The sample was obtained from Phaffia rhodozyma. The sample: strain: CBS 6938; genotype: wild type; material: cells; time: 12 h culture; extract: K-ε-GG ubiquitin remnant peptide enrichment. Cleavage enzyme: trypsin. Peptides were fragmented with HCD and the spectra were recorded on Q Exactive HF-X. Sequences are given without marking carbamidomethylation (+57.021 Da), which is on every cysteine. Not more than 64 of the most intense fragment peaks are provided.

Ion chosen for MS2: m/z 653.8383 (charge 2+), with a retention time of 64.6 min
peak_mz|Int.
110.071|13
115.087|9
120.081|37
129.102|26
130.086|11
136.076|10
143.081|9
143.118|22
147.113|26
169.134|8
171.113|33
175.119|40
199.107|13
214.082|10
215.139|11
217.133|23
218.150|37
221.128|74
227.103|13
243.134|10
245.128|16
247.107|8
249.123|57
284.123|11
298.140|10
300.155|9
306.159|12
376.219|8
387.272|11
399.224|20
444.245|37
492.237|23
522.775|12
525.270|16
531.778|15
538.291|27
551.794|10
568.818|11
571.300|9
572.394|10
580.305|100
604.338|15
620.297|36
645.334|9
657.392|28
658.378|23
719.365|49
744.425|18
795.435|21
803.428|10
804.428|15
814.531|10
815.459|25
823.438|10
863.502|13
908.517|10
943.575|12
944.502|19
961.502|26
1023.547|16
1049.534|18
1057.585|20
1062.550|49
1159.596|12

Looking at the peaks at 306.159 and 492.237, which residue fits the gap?
With a residue mass of 186.079, tryptophan (W) matches the gap of 186.078.

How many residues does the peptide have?
It contains 9 residues.

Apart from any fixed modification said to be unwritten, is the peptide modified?
Yes, the following: a diglycine remnant of ubiquitin on K4.

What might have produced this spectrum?
FPTK(gg)VQWMR
How sure: near certain, 99%

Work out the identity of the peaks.
175.119 y1; 306.159 y2; 492.237 y3; 620.297 y4; 719.365 y5; 961.502 y6; 1062.550 y7; 531.778 y7^2+; 1159.596 y8; 580.305 y8^2+; 245.128 b2; 522.775 y7-H2O^2+; 571.300 y8-H2O^2+; 217.133 a2; 120.081 F immonium
Probably co-isolated: TFLEASPALQTK (2+, m/z 653.36): 147.113 y1; 249.123 b2; 376.219 y3; 657.392 y6; 744.425 y7; 815.459 y8; 944.502 y9; 1057.585 y10